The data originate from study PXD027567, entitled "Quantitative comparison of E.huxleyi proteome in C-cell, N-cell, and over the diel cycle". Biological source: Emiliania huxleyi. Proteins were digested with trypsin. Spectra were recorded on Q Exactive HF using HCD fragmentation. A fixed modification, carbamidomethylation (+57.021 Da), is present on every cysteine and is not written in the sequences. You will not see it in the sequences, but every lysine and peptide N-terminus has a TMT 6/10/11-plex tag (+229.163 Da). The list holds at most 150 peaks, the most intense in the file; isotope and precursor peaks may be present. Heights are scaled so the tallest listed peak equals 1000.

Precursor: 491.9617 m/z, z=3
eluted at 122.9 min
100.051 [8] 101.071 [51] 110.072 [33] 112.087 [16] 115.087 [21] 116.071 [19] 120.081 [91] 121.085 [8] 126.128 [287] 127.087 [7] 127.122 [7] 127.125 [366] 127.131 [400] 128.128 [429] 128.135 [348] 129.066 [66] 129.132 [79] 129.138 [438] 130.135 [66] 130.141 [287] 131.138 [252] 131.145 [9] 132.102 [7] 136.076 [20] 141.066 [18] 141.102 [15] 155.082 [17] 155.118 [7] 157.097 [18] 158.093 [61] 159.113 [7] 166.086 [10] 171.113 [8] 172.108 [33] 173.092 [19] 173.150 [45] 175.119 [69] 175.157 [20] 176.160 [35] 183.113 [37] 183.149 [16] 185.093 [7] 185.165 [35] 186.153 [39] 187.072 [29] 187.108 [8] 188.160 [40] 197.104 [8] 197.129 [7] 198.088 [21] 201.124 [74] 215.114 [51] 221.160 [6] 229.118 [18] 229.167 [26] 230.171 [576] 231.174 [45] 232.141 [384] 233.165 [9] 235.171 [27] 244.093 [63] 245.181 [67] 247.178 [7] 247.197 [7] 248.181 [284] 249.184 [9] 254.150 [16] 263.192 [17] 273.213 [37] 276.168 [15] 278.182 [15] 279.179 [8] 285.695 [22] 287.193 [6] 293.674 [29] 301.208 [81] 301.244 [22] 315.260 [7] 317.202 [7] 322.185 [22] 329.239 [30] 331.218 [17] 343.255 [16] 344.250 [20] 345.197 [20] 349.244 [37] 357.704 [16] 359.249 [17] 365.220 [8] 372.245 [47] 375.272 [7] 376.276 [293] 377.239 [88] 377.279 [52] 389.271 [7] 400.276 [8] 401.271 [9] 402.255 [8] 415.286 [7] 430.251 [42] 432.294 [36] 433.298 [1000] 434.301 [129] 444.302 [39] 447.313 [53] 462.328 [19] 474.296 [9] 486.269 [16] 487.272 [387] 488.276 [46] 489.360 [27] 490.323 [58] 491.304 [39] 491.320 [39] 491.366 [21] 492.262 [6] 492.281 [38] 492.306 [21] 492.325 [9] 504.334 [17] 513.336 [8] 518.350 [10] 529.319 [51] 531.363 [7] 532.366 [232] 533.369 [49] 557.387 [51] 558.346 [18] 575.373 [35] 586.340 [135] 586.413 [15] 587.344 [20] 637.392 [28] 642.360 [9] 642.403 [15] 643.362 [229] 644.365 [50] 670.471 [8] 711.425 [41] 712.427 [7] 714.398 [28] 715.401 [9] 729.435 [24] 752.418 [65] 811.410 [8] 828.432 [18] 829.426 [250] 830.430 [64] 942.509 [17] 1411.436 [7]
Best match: AADVGADLVGK, secure
Modifications: only the fixed ones
Molecular formula: C59[13C]8H114N14[15N]2O20
Calculated mass: 1472.8604 Da
Share of listed intensity explained: 70%
Cleavages seen: 10 of 10
Taxon: Emiliania huxleyi
Ion assignments:
433.298: y2
230.171: intact tag
129.138: tag reporter
128.128: tag reporter
127.131: tag reporter
487.272: b3
127.125: tag reporter
128.135: tag reporter
376.276: y1
126.128: tag reporter
130.141: tag reporter
131.138: tag reporter
829.426: b7
532.366: y3
643.362: b5
586.340: b4
434.301: y2 M+1
301.208: b1
129.132: tag reporter
201.124: int. DL-CO
129.066: int. GA
130.135: tag reporter
830.430: b7 M+1
244.093: int. GAD
377.279: y1 M+1
101.071: int. GA-CO
644.365: b5 M+1
533.369: y3 M+1
372.245: b2
488.276: b3 M+1
231.174: intact tag M+1
273.213: a1
187.072: int. AD
714.398: b6
587.344: b4 M+1
344.250: a2
229.118: int. DL
157.097: int. VG
558.346: a4
359.249: y1-NH3
942.509: b8
715.401: b6 M+1
131.145: tag reporter
811.410: b7-H2O
415.286: y2-H2O
127.122: tag reporter